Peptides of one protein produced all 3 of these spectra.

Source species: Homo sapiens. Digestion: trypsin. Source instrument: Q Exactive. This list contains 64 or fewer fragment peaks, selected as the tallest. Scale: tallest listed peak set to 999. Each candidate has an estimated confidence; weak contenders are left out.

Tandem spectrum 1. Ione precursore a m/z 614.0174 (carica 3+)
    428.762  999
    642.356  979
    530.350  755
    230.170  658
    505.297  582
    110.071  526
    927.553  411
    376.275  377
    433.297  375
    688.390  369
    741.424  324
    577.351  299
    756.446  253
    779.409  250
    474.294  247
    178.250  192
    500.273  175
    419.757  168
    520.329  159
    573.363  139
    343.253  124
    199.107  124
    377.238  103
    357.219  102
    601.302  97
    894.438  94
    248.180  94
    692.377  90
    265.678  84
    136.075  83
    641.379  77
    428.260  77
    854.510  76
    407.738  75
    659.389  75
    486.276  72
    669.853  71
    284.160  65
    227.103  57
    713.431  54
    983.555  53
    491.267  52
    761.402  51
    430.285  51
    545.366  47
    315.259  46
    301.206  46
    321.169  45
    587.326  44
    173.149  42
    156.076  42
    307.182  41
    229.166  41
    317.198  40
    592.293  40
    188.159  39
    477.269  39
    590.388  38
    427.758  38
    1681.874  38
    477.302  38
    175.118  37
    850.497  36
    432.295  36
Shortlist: {"[+229.1629]-FQHVIETPEPGK[+229.1629]": "high"}
Peak labels:
    428.762  999 ?
    642.356  979 b3
    530.350  755 y3
    230.170  658 cleaved tag
    505.297  582 b2
    110.071  526 immonium H
    927.553  411 ?
    376.275  377 y1
    433.297  375 y2
    688.390  369 ?
    741.424  324 b4
    577.351  299 ?
    756.446  253 y5
    779.409  250 ?
    474.294  247 ?
    178.250  192 ?
    500.273  175 ?
    419.757  168 ?
    520.329  159 ?
    573.363  139 ?
    343.253  124 ?
    199.107  124 int. TP
    377.238  103 b1
    357.219  102 ?
    601.302  97 ?
    894.438  94 ?
    248.180  94 ?
    692.377  90 ?
    265.678  84 y3++
    136.075  83 ?
    641.379  77 y4-H2O
    428.260  77 ?
    854.510  76 b5
    407.738  75 ?
    659.389  75 y4
    486.276  72 ?
    669.853  71 ?
    284.160  65 ?
    227.103  57 int. PE
    713.431  54 a4
    983.555  53 b6
    491.267  52 ?
    761.402  51 ?
    430.285  51 ?
    545.366  47 ?
    315.259  46 ?
    301.206  46 ?
    321.169  45 ?
    587.326  44 ?
    173.149  42 ?
    156.076  42 ?
    307.182  41 ?
    229.166  41 ?
    317.198  40 ?
    592.293  40 ?
    188.159  39 ?
    477.269  39 ?
    590.388  38 ?
    427.758  38 b5++
    1681.874  38 ?
    477.302  38 a2
    175.118  37 ?
    850.497  36 ?
    432.295  36 ?

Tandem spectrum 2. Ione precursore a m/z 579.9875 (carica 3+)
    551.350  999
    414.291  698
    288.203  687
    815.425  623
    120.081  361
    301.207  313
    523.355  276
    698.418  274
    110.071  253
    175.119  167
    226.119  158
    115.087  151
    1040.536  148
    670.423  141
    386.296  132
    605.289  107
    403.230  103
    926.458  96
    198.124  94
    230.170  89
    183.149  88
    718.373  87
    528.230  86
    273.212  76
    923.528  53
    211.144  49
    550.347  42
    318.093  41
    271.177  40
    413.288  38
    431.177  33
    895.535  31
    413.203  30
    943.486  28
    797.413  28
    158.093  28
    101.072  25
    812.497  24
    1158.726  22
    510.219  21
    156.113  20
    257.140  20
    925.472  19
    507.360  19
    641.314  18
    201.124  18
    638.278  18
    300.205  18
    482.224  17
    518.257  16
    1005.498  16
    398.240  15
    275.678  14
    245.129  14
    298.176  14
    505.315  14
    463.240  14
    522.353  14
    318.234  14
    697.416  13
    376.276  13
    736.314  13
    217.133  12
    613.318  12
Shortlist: {"[+229.1629]-AIHFPQPLSDDIR": "high"}
Peak labels:
    551.350  999 b3
    414.291  698 b2
    288.203  687 y2
    815.425  623 y7
    120.081  361 immonium F
    301.207  313 b1
    523.355  276 a3
    698.418  274 b4
    110.071  253 immonium H
    175.119  167 y1
    226.119  158 int. PQ
    115.087  151 ?
    1040.536  148 y9
    670.423  141 a4
    386.296  132 a2
    605.289  107 y5
    403.230  103 y3
    926.458  96 y8-NH3
    198.124  94 int. PQ-CO
    230.170  89 cleaved tag
    183.149  88 int. PL-CO
    718.373  87 y6
    528.230  86 int. PLSDD
    273.212  76 a1
    923.528  53 b6
    211.144  49 int. PL
    550.347  42 ?
    318.093  41 int. SDD
    271.177  40 y2-NH3
    413.288  38 ?
    431.177  33 int. LSDD
    895.535  31 a6
    413.203  30 int. PLSD
    943.486  28 y8
    797.413  28 y7-H2O
    158.093  28 y1-NH3
    101.072  25 immonium Q
    812.497  24 ?
    1158.726  22 ?
    510.219  21 ?
    156.113  20 ?
    257.140  20 ?
    925.472  19 y8-H2O
    507.360  19 ?
    641.314  18 int. PLSDDI
    201.124  18 int. LS
    638.278  18 ?
    300.205  18 ?
    482.224  17 ?
    518.257  16 y4
    1005.498  16 ?
    398.240  15 b5++
    275.678  14 ?
    245.129  14 int. FP
    298.176  14 int. PLS
    505.315  14 ?
    463.240  14 y8-H2O++
    522.353  14 ?
    318.234  14 ?
    697.416  13 ?
    376.276  13 ?
    736.314  13 ?
    217.133  12 int. FP-CO
    613.318  12 ?

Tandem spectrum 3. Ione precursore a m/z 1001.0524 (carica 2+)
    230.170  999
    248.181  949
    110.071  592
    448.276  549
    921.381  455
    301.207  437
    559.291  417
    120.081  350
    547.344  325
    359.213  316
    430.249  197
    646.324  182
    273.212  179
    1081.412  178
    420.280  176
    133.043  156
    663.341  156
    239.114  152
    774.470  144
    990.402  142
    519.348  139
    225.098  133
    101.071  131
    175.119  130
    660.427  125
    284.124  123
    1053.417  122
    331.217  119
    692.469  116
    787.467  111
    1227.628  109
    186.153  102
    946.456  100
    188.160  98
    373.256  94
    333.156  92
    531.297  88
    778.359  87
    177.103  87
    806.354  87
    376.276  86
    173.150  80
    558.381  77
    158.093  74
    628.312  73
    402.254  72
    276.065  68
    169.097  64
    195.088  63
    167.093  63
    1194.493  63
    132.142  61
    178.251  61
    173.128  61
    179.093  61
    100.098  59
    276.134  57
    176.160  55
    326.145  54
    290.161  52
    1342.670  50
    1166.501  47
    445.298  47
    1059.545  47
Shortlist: {"[+229.1629]-AFVLNPAIGPEGLSGSSR": "high"}
Peak labels:
    230.170  999 cleaved tag
    248.181  949 ?
    110.071  592 ?
    448.276  549 b2
    921.381  455 ?
    301.207  437 b1
    559.291  417 ?
    120.081  350 immonium F
    547.344  325 b3
    359.213  316 ?
    430.249  197 ?
    646.324  182 ?
    273.212  179 a1
    1081.412  178 ?
    420.280  176 a2
    133.043  156 ?
    663.341  156 y7
    239.114  152 ?
    774.470  144 b5
    990.402  142 ?
    519.348  139 a3
    225.098  133 ?
    101.071  131 ?
    175.119  130 y1
    660.427  125 b4
    284.124  123 int. GPE
    1053.417  122 ?
    331.217  119 ?
    692.469  116 ?
    787.467  111 ?
    1227.628  109 y13
    186.153  102 ?
    946.456  100 y10
    188.160  98 ?
    373.256  94 ?
    333.156  92 ?
    531.297  88 ?
    778.359  87 ?
    177.103  87 ?
    806.354  87 ?
    376.276  86 ?
    173.150  80 ?
    558.381  77 ?
    158.093  74 y1-NH3
    628.312  73 ?
    402.254  72 ?
    276.065  68 ?
    169.097  64 ?
    195.088  63 ?
    167.093  63 ?
    1194.493  63 ?
    132.142  61 ?
    178.251  61 ?
    173.128  61 ?
    179.093  61 ?
    100.098  59 ?
    276.134  57 ?
    176.160  55 ?
    326.145  54 ?
    290.161  52 ?
    1342.670  50 ?
    1166.501  47 ?
    445.298  47 ?
    1059.545  47 y11

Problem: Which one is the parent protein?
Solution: Glucokinase regulatory protein (GCKR, Q14397).

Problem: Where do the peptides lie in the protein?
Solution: FQHVIETPEPGK (7-18), AFVLNPAIGPEGLSGSSR (242-259), AIHFPQPLSDDIR (541-553).

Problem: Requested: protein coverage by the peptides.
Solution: They cover 7% of the protein, 43 of its 625 residues.